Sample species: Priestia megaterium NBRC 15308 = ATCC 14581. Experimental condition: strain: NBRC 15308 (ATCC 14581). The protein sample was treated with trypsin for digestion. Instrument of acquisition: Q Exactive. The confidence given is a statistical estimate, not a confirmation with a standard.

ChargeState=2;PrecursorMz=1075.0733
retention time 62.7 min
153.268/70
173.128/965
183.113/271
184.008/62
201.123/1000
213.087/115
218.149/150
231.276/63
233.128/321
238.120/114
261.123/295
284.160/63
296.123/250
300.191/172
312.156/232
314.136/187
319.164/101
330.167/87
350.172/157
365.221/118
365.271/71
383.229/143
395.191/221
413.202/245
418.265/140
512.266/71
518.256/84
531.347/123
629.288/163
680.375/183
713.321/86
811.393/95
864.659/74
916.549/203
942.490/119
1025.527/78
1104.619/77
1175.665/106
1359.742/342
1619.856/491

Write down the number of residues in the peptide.
Number of residues: 21.

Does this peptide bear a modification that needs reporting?
No.

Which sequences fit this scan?
TVVTEPYPSASTGQTVITVAK 0.99

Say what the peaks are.
218.149 y2, 418.265 y4, 531.347 y5, 916.549 y9, 1104.619 y11, 1175.665 y12, 1359.742 y14, 680.375 y14^2+, 1619.856 y16, 201.123 b2, 300.191 b3, 183.113 b2-H2O, 383.229 b4-H2O, 512.266 b5-H2O, 173.128 a2, 233.128 int PY-CO, 261.123 int PY, 312.156 int VTE-H2O, 330.167 int VTE

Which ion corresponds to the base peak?
m/z 201.123 is assigned as b2, that is, the first 2 residues (TV), charge 1+.